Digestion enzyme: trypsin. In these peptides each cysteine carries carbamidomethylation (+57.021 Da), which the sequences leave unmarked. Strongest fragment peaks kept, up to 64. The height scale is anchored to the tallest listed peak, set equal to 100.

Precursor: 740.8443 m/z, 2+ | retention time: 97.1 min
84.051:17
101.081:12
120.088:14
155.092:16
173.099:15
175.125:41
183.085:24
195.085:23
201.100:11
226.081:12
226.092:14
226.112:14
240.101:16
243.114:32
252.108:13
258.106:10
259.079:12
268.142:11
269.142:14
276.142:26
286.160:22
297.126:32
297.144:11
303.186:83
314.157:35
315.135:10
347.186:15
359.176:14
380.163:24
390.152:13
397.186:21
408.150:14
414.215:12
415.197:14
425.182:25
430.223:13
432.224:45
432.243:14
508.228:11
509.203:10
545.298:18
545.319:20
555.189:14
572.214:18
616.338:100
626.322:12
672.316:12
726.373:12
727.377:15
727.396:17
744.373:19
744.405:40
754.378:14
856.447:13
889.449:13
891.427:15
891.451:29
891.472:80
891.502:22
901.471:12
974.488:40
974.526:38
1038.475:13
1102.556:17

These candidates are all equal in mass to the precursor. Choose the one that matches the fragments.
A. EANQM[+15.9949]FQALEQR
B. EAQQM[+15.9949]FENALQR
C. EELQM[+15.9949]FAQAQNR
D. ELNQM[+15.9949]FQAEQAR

The answer is A.

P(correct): 0.99
Annotation:
297.13	b3-18
315.14	b3
414.22	y3-18
415.20	y3-17
425.18	b4-18
432.22	y3
545.30	y4
572.21	b5-18
616.34	y5
727.38	y6-17
744.41	y6
891.47	y7